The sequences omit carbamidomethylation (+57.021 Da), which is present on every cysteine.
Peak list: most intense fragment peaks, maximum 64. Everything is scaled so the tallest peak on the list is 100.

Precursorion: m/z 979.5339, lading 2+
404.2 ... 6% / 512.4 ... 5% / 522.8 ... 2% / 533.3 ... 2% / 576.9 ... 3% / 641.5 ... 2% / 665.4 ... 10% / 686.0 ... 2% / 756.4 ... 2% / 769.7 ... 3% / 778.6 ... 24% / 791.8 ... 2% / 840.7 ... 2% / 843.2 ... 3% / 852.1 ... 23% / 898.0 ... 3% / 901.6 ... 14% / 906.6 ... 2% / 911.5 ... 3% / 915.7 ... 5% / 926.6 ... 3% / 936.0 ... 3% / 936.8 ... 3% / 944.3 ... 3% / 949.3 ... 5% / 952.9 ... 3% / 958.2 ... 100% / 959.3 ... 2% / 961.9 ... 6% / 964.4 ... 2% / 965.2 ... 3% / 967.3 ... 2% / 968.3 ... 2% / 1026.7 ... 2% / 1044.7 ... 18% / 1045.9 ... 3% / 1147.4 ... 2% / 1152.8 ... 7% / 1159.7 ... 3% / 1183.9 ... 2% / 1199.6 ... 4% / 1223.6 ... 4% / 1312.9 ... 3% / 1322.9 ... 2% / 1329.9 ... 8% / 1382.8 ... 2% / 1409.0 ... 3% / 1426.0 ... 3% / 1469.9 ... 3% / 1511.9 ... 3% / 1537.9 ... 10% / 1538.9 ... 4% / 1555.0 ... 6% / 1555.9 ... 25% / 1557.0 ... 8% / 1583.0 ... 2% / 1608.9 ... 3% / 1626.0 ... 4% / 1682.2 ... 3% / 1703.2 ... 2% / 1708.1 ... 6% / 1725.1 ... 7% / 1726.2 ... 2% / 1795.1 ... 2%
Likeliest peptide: (carb)-IVFPEGLDERILEAVSK (confidence 0.90)
Modifications: carbamylation on the N-terminus
Precursor error: +0.6 ppm
Explained intensity: 46%
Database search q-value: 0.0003
From protein: Phosphate acetyltransferase (pta, P39646)
Position in protein: 19-35
Precursor neutral mass: 1957.053 Da
Fragment annotation:
665.4 → y12^2
778.6 → y14^2
852.1 → y15^2
901.6 → y16^2
915.7 → y8
1044.7 → y9
1159.7 → y10
1199.6 → b10
1329.9 → y12
1409.0 → b12-NH3
1426.0 → b12
1537.9 → b13-NH3
1555.0 → b13
1555.9 → y14
1557.0 → y14 iso1
1608.9 → b14-NH3
1626.0 → b14
1703.2 → y15
1708.1 → b15-NH3
1725.1 → b15
1726.2 → b15 iso1
1795.1 → b16-NH3

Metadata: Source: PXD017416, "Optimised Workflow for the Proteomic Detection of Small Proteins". This one is from Bacillus subtilis subsp. subtilis str. 168. Sample details: strain: 168 trp+; material: cells; extract: Lys-C digest; method: LTQ Orbitrap Elite, CID. Note that fragmentation was by CID. Low-resolution MS/MS; allow 0.5 m/z on fragment masses.